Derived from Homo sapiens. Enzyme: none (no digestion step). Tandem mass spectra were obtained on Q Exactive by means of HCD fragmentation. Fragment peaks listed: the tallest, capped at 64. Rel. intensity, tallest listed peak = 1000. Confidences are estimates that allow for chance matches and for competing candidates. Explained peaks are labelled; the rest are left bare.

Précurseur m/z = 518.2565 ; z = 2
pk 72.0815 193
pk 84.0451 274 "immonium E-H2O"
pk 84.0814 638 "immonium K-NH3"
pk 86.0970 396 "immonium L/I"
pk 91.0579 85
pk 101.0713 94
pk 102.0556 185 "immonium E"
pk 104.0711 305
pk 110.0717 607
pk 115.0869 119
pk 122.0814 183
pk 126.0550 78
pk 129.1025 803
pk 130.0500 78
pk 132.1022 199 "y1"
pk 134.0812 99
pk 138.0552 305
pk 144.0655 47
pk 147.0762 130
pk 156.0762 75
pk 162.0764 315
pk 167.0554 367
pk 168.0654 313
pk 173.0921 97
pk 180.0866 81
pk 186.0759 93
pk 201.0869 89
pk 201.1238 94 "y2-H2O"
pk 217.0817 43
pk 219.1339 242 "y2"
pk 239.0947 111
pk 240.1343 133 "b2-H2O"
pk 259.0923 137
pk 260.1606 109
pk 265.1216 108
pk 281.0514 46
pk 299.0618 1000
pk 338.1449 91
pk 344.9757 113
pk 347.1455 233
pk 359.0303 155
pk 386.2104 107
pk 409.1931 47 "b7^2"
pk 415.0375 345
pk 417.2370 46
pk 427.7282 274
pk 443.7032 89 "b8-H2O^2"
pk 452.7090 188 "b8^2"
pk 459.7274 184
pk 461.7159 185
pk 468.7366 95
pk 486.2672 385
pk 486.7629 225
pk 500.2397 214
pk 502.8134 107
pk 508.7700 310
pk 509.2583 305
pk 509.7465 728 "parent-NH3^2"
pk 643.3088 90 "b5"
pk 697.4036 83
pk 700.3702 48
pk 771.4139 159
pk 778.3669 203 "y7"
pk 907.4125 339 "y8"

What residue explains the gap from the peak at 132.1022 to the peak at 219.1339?
Spacing 87.0317 -> serine (S), residue mass 87.0320.

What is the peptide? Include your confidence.
KENRDSSSL (confident, 99%)

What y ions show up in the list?
y1, y2, y7 and y8.

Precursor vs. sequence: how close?
We calculate m/z 518.2569, so the error is -0.8 ppm.

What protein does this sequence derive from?
Protein phosphatase 1 regulatory subunit 12A (PPP1R12A, O14974), residues 514 to 522.